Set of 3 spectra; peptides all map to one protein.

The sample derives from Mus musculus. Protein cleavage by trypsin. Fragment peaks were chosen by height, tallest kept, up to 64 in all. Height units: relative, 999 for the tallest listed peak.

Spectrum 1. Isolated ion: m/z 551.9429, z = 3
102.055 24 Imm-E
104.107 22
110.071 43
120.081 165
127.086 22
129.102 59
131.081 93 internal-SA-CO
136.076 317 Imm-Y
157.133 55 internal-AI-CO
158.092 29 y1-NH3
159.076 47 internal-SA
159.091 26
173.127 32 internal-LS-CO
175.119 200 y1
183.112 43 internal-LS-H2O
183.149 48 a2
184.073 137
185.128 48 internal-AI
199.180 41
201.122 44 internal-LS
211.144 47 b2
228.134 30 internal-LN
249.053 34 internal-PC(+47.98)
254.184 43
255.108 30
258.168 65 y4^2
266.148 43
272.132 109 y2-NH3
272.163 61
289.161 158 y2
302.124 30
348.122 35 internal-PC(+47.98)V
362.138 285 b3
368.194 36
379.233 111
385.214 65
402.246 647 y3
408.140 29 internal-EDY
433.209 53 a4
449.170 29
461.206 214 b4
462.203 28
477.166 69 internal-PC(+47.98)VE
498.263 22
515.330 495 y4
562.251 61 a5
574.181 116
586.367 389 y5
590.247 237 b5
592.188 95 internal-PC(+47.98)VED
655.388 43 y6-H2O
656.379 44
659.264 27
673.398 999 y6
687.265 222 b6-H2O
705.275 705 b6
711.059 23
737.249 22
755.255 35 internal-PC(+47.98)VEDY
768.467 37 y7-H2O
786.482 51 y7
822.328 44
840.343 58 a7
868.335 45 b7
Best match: LPC(+47.98)VEDYLSAILNR
Est. probability: 90%

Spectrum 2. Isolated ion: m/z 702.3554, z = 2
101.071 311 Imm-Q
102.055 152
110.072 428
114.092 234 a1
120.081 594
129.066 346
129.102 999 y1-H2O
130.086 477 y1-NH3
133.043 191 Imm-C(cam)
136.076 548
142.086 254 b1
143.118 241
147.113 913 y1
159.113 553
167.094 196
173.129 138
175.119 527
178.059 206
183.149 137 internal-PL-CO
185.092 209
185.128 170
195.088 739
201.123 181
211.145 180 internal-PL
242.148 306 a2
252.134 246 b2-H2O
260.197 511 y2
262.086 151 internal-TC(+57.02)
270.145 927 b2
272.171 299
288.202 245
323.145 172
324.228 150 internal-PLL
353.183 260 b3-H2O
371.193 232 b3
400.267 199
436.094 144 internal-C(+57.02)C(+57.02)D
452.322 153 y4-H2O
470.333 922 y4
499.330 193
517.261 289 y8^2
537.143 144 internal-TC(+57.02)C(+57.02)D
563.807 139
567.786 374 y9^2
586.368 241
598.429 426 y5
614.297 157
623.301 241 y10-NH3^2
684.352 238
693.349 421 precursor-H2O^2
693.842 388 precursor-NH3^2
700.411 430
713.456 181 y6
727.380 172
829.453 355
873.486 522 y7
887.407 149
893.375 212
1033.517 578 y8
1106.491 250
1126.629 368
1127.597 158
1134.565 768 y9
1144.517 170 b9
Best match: (+27.99)-LQTC(+57.02)C(+57.02)DKPLLK
Est. probability: 90%

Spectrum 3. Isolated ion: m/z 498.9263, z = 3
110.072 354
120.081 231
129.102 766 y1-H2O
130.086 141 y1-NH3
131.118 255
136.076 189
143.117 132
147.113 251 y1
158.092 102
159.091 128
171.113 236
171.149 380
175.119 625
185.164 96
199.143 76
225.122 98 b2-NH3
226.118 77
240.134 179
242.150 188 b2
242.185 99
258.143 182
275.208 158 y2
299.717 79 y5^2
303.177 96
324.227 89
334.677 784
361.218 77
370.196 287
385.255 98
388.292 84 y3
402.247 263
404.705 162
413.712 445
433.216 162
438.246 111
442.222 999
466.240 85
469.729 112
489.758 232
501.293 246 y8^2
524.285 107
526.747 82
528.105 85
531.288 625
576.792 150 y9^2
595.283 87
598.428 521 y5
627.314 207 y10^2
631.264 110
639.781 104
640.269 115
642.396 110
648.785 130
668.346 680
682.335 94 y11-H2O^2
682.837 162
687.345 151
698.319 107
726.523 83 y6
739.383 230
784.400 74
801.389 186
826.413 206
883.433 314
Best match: LQTC(+47.98)C(+57.02)DKPLLKK
Est. probability: 90%

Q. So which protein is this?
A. Albumin (Alb, P07724).

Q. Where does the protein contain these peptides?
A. LQTCCDKPLLK (299-309), LQTCCDKPLLKK (299-310), LPCVEDYLSAILNR (470-483).

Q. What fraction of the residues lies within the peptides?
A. 4%, that is 26 of 608 residues.